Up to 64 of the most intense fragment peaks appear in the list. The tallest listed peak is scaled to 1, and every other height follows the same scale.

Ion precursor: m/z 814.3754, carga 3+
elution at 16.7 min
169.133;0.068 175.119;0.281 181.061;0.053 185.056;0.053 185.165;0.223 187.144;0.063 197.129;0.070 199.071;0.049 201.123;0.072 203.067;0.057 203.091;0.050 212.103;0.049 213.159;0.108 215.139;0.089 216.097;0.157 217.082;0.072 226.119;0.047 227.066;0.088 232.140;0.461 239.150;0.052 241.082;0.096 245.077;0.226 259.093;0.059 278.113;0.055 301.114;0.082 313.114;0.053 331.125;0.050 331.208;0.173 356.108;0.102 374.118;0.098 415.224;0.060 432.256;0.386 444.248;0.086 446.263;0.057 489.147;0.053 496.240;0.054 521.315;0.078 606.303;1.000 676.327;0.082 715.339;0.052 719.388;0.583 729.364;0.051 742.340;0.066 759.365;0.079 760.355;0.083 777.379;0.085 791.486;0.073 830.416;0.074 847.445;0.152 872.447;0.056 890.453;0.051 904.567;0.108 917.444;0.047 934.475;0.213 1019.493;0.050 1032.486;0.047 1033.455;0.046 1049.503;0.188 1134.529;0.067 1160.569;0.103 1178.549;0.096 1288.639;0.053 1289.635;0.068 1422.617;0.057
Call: VLGENYTLEDEEDSQIC[+71.0371]TVGR, fairly confident
Elemental formula: C101H161N27O41S | Share of listed intensity explained: 83% | Cleavages seen: 16 of 20 | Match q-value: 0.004 | From protein: 116 kDa U5 small nuclear ribonucleoprotein component (EFTUD2, Q15029) | Residues the ladder does not order: V1-L2, G3-Y6
Identified fragments: [(606.303, "y5"), (719.388, "y6"), (232.140, "y2"), (432.256, "y4"), (175.119, "y1"), (245.077, "int(ED)"), (185.165, "a2"), (934.475, "y8"), (1049.503, "y9"), (331.208, "y3"), (216.097, "int(SQ)"), (847.445, "y7"), (213.159, "b2"), (356.108, "int(EDE-H2O)"), (374.118, "int(EDE)"), (1178.549, "y10"), (241.082, "int(EE-H2O)"), (215.139, "int(TL)"), (227.066, "int(ED-H2O)"), (777.379, "b7"), (760.355, "b7-NH3"), (301.114, "int(GEN)"), (676.327, "b6"), (759.365, "b7-H2O"), (830.416, "y7-NH3"), (201.123, "int(TV)"), (217.082, "int(ED-CO)"), (197.129, "int(TL-H2O)"), (1134.529, "b10"), (187.144, "int(TL-CO)"), (259.093, "int(EE)"), (203.067, "int(DS)"), (1422.617, "y12"), (872.447, "b8-H2O"), (278.113, "int(NY)"), (496.240, "b5-NH3"), (185.056, "int(DS-H2O)"), (313.114, "int(DSQ-H2O)"), (489.147, "int(DEED)"), (890.453, "b8"), (331.125, "int(DSQ)"), (917.444, "y8-NH3"), (1032.486, "y9-NH3")]

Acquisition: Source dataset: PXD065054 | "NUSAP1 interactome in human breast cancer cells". Organism of origin: Homo sapiens. Sample details: strain: MDA-MB-231; material: cell lysate; genotype: stable Flag-NUSAP1 expression; health: triple-negative breast cancer; treatment: MG132; dose: 10 µM; time: 6 h; extract: anti-Flag immunoprecipitation. Protease used: trypsin. Instrument = Q Exactive HF; fragmentation = HCD.